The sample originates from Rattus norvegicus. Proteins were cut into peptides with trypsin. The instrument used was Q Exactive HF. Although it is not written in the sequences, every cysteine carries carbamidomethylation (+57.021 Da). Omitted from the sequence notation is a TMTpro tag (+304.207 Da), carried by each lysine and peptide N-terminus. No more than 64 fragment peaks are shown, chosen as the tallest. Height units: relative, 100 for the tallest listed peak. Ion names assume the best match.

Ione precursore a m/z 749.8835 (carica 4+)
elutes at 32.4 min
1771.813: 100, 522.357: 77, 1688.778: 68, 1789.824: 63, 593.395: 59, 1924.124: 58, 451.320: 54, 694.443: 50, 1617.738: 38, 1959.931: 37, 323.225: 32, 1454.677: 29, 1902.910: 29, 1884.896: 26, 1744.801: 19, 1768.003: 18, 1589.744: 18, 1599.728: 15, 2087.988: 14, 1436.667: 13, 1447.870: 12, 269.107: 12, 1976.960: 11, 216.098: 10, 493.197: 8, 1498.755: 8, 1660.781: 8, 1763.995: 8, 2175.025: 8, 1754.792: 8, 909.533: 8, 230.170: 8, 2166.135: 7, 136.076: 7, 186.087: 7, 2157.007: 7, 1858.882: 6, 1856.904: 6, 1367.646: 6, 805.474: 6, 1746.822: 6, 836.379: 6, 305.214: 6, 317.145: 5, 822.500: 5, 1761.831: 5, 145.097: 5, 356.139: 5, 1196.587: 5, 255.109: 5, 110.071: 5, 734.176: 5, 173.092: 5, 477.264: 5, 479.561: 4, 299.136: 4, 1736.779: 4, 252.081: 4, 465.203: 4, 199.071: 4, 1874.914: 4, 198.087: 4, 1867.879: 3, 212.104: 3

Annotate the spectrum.
451.320	y1 +K
522.357	y2 +A
593.395	y3 +A
694.443	y4 +T
822.500	y5 +Q
909.533	y6 +S
1367.646	b10
1454.677	b11 +S
1617.738	b12 +Y
1688.778	b13 +A
1789.824	b14 +T
1902.910	b15 +L
1959.931	b16 +G
2087.988	b17 +Q
2175.025	b18 +S
805.474	y5-NH3
1436.667	b11-H2O
1599.728	b12-H2O
836.379	b13-NH3^2+
1771.813	b14-H2O
1884.896	b15-H2O
2157.007	b18-H2O
1589.744	a12
1660.781	a13
1761.831	a14
1874.914	a15
1498.755	prec^2+
145.097	internal AT-CO
173.092	internal AT
186.087	internal GQ
198.087	internal QS-H2O
216.098	internal QS
299.136	internal SQT-H2O
317.145	internal SQT
110.071	imm(H)
136.076	imm(Y)
305.214	cleaved tag

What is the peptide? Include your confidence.
MHSHPSASNNSYATLGQSQTAAK (secure)

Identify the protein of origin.
Shisa family member 6 (Shisa6, A0A8I6AEE6), residues 497 to 519; it is shared, with other genes numbering 1.

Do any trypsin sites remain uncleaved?
Zero missed sites.